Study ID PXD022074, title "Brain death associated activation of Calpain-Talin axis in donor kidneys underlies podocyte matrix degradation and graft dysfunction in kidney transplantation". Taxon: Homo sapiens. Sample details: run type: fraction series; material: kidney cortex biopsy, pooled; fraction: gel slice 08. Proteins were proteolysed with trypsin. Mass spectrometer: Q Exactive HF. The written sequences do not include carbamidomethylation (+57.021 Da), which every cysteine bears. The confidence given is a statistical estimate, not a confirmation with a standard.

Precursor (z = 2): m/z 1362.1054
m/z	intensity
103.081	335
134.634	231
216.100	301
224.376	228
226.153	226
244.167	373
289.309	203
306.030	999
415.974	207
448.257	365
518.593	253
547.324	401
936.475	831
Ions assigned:
216.100 b2
244.167 y2
448.257 y4
547.324 y5
936.475 y8
Sequence: TNLSGEDFAEWCEFTPYEVGFPK (prob. 60%)
Neutral mass: 2722.196 Da